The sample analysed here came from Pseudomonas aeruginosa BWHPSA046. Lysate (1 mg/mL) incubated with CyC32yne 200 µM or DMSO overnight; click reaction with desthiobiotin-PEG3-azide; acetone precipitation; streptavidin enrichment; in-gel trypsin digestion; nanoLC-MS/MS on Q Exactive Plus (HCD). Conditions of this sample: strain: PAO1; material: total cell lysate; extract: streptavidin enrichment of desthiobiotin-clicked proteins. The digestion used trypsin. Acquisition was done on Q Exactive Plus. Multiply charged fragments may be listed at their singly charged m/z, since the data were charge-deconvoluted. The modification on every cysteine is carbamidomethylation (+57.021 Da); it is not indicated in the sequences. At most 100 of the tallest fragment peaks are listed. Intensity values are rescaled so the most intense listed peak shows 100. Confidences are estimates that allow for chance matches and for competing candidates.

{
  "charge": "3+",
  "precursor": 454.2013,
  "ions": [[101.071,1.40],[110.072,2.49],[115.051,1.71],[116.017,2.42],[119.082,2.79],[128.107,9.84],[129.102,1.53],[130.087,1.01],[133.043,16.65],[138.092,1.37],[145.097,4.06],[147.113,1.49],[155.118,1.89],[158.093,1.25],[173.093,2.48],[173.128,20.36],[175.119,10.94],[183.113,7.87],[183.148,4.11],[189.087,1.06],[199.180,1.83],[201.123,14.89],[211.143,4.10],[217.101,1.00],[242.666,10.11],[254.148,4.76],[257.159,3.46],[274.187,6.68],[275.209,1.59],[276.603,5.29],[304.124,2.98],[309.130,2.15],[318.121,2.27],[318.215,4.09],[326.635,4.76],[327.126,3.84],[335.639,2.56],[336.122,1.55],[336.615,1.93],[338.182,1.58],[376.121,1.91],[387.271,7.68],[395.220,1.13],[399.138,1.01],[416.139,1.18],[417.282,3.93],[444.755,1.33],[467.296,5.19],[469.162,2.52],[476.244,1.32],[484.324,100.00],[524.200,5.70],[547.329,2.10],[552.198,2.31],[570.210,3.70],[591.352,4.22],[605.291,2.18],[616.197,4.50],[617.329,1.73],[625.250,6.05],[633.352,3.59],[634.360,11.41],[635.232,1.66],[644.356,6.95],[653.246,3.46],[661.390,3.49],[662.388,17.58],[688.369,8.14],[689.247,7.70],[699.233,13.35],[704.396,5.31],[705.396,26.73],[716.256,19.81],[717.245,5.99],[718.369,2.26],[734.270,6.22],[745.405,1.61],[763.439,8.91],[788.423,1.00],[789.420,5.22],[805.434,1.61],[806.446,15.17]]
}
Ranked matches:
#1 GGGHCM(ox)TCPIVR, probability 0.99
Mods: oxidation on M6 | Formula: C53H89N19O17S3 | Calculated mass: 1359.5846 Da | Intensity explained: 42% | Protein match: Arginine deiminase (arcA, P13981) | Protein positions: 402-413 | Order taken from the database: G3-H4
Marked peaks: y1 = 175.119; y2 = 274.187; y3 = 387.271; y4 = 484.324; y4++ = 242.666; y5 = 644.356; y6 = 745.405; b2 = 115.051; b4 = 309.130; b5 = 469.162; b6 = 616.197; b7 = 717.245; y1-NH3 = 158.093; y2-NH3 = 257.159; y4-NH3 = 467.296; b6-CH4SO = 552.198; b7-CH4SO = 653.246; b7-H2O = 699.233; a7 = 689.247; imm. H = 110.072; imm. C(cam) = 133.043